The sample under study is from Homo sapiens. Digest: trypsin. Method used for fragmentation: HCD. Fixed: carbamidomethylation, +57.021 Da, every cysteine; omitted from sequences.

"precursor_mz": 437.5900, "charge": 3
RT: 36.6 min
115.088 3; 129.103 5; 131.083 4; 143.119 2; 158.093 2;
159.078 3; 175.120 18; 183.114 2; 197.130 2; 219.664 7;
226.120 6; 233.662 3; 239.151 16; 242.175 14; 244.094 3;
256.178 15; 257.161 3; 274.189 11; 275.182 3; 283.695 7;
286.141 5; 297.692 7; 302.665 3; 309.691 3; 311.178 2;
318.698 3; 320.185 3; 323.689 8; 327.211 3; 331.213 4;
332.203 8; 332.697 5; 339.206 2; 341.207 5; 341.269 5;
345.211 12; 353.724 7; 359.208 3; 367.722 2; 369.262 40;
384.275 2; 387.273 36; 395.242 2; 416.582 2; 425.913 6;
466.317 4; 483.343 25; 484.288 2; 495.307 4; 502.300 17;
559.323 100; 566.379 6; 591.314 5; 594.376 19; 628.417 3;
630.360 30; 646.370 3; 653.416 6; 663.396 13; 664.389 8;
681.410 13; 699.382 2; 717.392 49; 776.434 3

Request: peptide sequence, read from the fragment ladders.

With a charge of 3+, the precursor at m/z 437.5900 amounts to 1309.748 Da as a neutral molecule.

y series, C-terminal end first, starting from the mass of water plus a proton (19.018):
y1 175.120: +156.102 = R
y2 274.189: +99.069 = V
y3 387.273: +113.084 = L/I
y4 502.300: +115.027 = D
y5 559.323: +57.023 = G
y6 630.360: +71.037 = A
y7 717.392: +87.032 = S
MH+ - last y ion: 593.36 = an unresolved gap

b ladder as read from the N-terminus, with a proton (1.007) as the base:
b2 256.178: +255.171 = tentatively R + V, order unknown
b3 369.262: +113.084 = L/I
b4 466.317: +97.055 = P
b5 594.376: +128.059 = Q
b6 681.410: +87.034 = S

Partial sequence: [255.171 Da]LPQSAGDLVR. L = Leu or Ile.

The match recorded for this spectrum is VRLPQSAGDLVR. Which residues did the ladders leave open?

Gap 255.171 -> VR (255.170)
Whole peptide: calculated 1309.747 Da, measured 1309.748.

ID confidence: 99%
Fragment matches:
y1: 175.12
y2: 274.19
y3: 387.27
y4: 502.30
y5: 559.32
y6: 630.36
y7: 717.39
b2: 256.18
b3: 369.26
b4: 466.32
b4++: 233.66
b5: 594.38
b5++: 297.69
b6: 681.41
b6++: 341.21
y1-NH3: 158.09
y2-NH3: 257.16
y4-H2O: 484.29
y7-H2O: 699.38
b2-NH3: 239.15
b6-H2O: 663.40
b6-H2O++: 332.20
b6-NH3++: 332.70
b7-H2O++: 367.72
a3: 341.27
a5: 566.38
a6: 653.42
internal SA-CO: 131.08
internal SA: 159.08
internal PQ: 226.12
internal AGD: 244.09
internal GDL: 286.14
internal LPQ: 339.21
internal RLPQ: 495.31